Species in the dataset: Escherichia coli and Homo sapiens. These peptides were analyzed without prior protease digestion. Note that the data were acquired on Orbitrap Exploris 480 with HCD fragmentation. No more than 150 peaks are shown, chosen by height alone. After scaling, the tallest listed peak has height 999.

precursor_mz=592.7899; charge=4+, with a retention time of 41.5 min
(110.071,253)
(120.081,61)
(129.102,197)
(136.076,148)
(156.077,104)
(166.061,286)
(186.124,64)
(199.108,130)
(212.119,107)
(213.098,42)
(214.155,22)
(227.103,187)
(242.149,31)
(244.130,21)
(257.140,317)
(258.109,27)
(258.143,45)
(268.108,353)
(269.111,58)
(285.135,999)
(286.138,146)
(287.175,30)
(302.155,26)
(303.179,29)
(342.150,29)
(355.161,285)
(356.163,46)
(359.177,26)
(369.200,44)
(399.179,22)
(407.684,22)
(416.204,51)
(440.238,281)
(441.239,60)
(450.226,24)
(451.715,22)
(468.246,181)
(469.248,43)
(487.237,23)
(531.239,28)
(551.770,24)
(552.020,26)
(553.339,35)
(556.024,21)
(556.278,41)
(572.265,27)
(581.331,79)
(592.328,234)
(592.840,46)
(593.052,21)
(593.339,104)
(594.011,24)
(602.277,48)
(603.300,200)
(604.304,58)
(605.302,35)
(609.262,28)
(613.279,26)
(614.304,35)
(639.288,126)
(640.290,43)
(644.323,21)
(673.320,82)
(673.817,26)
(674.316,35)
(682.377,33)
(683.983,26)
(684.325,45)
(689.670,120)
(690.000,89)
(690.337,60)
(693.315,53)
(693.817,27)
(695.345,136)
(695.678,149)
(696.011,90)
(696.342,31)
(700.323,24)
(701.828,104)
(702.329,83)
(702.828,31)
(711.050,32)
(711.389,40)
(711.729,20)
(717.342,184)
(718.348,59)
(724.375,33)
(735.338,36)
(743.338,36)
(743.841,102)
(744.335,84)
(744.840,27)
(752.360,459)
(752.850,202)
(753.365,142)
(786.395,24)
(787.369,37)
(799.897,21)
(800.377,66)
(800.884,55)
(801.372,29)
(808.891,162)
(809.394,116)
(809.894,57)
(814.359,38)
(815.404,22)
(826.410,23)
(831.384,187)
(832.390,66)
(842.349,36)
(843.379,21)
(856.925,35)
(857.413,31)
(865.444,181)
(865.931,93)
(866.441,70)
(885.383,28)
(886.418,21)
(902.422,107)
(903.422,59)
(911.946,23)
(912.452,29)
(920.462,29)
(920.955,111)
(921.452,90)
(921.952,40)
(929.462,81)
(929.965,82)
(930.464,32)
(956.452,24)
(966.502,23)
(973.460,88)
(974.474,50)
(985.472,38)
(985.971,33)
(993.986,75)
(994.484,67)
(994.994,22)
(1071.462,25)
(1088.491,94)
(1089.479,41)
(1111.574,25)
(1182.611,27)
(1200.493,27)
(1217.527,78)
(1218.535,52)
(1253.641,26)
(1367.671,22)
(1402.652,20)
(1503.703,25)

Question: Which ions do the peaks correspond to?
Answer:
* 110.071 = imm H
* 120.081 = imm F
* 136.076 = imm Y
* 156.077 = y1
* 186.124 = internal-GK
* 199.108 = internal-PE-CO
* 213.098 = y2
* 214.155 = internal-QL-CO
* 227.103 = internal-PE
* 242.149 = internal-QL
* 257.140 = a2
* 258.109 = internal-EQ
* 258.143 = internal-KE
* 285.135 = b2
* 286.138 = b2 isotope
* 302.155 = y5²⁺
* 355.161 = internal-PEQ
* 356.163 = internal-PEQ isotope
* 359.177 = y6²⁺
* 369.200 = y3
* 407.684 = y7-NH3²⁺
* 440.238 = y4
* 441.239 = y4 isotope
* 451.715 = y8²⁺
* 468.246 = internal-PEQL
* 469.248 = internal-PEQL isotope
* 487.237 = y9²⁺
* 556.024 = y20⁴⁺
* 556.278 = y20⁴⁺ isotope
* 581.331 = internal-PEQLI
* 603.300 = y5
* 604.304 = y5 isotope
* 605.302 = y5 2nd isotope
* 609.262 = y11²⁺
* 639.288 = b5
* 640.290 = b5 isotope
* 673.320 = y12²⁺
* 673.817 = y12²⁺ isotope
* 674.316 = y12²⁺ 2nd isotope
* 682.377 = internal-PEQLIT
* 693.315 = y13-NH3²⁺
* 693.817 = y13-NH3²⁺ isotope
* 695.345 = y19³⁺
* 695.678 = y19³⁺ isotope
* 696.011 = y19³⁺ 2nd isotope
* 696.342 = y19³⁺ 3rd isotope
* 700.323 = y6-NH3
* 701.828 = y13²⁺
* 702.329 = y13²⁺ isotope
* 702.828 = y13²⁺ 2nd isotope
* 717.342 = y6
* 718.348 = y6 isotope
* 735.338 = b6-NH3
* 743.338 = y14-H2O²⁺
* 743.841 = y14-NH3²⁺
* 799.897 = y15-H2O²⁺
* 800.377 = y15-NH3²⁺
* 800.884 = y15-NH3²⁺ isotope
* 808.891 = y15²⁺
* 809.394 = y15²⁺ isotope
* 809.894 = y15²⁺ 2nd isotope
* 814.359 = y7-NH3
* 826.410 = b15²⁺
* 831.384 = y7
* 832.390 = y7 isotope
* 856.925 = y16-NH3²⁺
* 902.422 = y8
* 903.422 = y8 isotope
* 920.462 = y17-H2O²⁺
* 920.955 = y17-NH3²⁺
* 921.452 = y17-NH3²⁺ isotope
* 921.952 = y17-NH3²⁺ 2nd isotope
* 929.462 = y17²⁺
* 929.965 = y17²⁺ isotope
* 930.464 = y17²⁺ 2nd isotope
* 966.502 = b8
* 973.460 = y9
* 985.472 = y18-NH3²⁺
* 985.971 = y18-NH3²⁺ isotope
* 993.986 = y18²⁺
* 994.484 = y18²⁺ isotope
* 994.994 = y18²⁺ 2nd isotope
* 1071.462 = y10-NH3
* 1088.491 = y10
* 1200.493 = y11-NH3
* 1217.527 = y11
* 1218.535 = y11 isotope
* 1402.652 = y13
* 1503.703 = y14

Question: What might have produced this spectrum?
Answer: {"FHPEQLITGKEDAANNYARGH": "99%"}